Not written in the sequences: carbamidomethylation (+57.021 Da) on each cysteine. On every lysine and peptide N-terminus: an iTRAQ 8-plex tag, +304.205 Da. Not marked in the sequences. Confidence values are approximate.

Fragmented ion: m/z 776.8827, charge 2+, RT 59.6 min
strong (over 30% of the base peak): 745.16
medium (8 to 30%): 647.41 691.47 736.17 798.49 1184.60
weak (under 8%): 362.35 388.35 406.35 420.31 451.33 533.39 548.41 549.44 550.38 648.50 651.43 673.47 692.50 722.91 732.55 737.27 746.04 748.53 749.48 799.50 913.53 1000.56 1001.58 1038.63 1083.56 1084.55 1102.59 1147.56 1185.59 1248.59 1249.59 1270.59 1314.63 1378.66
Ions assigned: y3 at 451.33; y6 at 798.49; y8 at 1000.56; b1 at 406.35; b7 at 1102.59; y4-NH3 at 533.39; y6 iso1 at 799.50; y8 iso1 at 1001.58
Suggested sequence: TM[+15.9949]SDFTVFER
Match confidence: 90%
Mods: oxidation on M2
Calculated mass: 1551.7546 Da
Share of listed intensity explained: 12%
Bond coverage: 4 of 9
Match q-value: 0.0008
Measured neutral mass: 1551.751 Da
Stretches of unproven order: S3-D4, F5-V7, F8-R10

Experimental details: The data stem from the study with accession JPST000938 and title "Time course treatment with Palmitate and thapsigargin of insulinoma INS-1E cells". The sample was obtained from Rattus rattus. Conditions of this sample: material: INS-1E insulinoma cells; strain: INS-1E. Protein digestion was performed with trypsin. How were the spectra acquired? On LTQ Orbitrap Velos, using CID. The fragment scans are low resolution (about ±0.5 m/z).